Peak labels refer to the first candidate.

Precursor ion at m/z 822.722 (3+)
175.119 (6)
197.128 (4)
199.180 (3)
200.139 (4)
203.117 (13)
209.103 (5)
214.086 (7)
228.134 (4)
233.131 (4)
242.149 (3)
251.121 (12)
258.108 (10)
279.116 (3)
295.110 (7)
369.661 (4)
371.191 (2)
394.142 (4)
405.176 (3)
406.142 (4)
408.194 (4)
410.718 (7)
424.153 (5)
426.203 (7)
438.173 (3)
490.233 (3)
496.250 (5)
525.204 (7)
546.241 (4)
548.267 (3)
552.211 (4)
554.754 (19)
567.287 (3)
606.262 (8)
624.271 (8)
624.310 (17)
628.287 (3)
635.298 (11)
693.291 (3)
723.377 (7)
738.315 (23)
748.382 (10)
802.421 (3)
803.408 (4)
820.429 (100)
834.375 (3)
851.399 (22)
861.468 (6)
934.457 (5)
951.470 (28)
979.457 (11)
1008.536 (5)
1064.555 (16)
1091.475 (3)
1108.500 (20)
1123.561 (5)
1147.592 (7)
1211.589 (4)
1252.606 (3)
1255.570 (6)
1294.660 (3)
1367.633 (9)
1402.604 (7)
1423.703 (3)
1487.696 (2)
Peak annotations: 820.429: y(8); 951.470: y(9); 738.315: b(7); 851.399: b(8); 1108.500: b(10); 554.754: b(10)^2; 624.310: y(6); 1064.555: y(10); 979.457: b(9); 258.108: int QE; 624.271: b(6); 606.262: b(6)-18; 295.110: int FM[+15.9949]; 525.204: b(5); 1402.604: b(12); 426.203: b(8)^2; 410.718: y(8)^2; 723.377: y(7); 1147.592: y(11)-64; 175.119: y(1); 1255.570: b(11); 496.250: y(4); 424.153: int EFM[+15.9949]; 209.103: b(2); 803.408: y(8)-17; 552.211: int QEFM[+15.9949]; 406.142: int EFM[+15.9949]-18; 408.194: int FM[+15.9949]I; 1211.589: y(11); 200.139: int NI-28; 197.128: int PV; 228.134: int NI; 546.241: b(10)-17^2; 369.661: b(7)^2; 628.287: b(11)^2; 490.233: b(9)^2; 242.149: int IQ; 438.173: b(4); 1294.660: y(12)-64; 802.421: y(8)-18; 1091.475: b(10)-17; 834.375: b(8)-17; 1423.703: y(13)-64; 405.176: int QEF; 567.287: y(5); 693.291: b(12)-17^2; 1487.696: y(13); 371.191: int IQE
Candidate: HADNSVNIQEFM[+15.9949]IMPVGASSFR (near certain, 99%)
Modifications: oxidation on M12
Calculated mass: 2465.1468 Da
Intensity explained: 81%
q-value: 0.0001
Protein: Enolase (eno, A3DBQ5)
Precursor neutral mass: 2465.144 Da
Order not fixed by the main ion series: H1-A2, D3-N4, S19-F21

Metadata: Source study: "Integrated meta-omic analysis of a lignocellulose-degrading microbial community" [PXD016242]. Sample conditions: organism: SEM1b microbial consortium (Ruminiclostridium thermocellum, Coprothermobacter proteolyticus, Methanothermobacter thermautotrophicus and others); material: cells from culture; medium: spruce cellulose medium; time: 18 h. Digestion of the proteins employed trypsin. Acquisition details: instrument Q Exactive, fragmentation HCD.